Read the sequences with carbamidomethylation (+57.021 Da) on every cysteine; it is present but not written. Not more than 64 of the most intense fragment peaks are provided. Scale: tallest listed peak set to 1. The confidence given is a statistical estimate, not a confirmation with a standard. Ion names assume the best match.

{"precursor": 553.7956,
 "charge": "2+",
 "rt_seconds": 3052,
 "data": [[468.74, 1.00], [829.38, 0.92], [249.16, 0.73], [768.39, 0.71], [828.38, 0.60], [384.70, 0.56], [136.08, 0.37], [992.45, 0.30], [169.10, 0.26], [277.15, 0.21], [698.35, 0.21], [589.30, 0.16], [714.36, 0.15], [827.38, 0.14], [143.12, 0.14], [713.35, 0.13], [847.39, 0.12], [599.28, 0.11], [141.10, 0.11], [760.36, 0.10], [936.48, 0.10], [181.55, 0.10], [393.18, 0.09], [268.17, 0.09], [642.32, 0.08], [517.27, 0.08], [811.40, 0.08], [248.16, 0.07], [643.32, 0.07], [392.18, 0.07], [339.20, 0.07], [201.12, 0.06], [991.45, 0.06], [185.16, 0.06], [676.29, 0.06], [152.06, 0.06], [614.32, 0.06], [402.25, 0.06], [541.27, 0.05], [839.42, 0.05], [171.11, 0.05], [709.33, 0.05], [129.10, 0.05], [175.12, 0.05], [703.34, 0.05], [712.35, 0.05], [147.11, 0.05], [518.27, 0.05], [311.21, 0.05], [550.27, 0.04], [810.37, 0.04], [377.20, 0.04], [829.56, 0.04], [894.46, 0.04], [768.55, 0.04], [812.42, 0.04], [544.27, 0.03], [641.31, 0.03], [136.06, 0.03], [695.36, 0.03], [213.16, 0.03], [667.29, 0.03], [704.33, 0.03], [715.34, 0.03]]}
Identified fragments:
y10^2 468.74
y8 768.39
y8^2 384.70
a2 143.12
y10 936.48
b3 268.17
b4 339.20
y6 614.32
y9 839.42
b2 171.11
y1-H2O 129.10
y1 147.11
a4 311.21
Plausible peptides:
- GLPAPGPGPTDK (confidence 90%)
Elemental formula: C49H79N13O16 | Monoisotopic mass: 1105.5768 Da | Matched intensity: 31% | Protein's organism: Mus musculus | Precursor neutral mass: 1105.577 Da

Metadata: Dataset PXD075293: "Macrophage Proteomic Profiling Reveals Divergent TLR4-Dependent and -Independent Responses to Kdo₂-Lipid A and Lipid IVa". The sample material stems from Mus musculus. Conditions of this sample: strain: immortalized bone-marrow-derived macrophages (iBMDM); material: cells; genotype: wild type; treatment: Pam3CSK4 priming then transfected Kdo2-lipid A (double stimulation); time: 6 h priming then 24 h transfection. The digesting enzyme was trypsin. Tandem mass spectra were obtained on LTQ Orbitrap Elite by means of HCD fragmentation.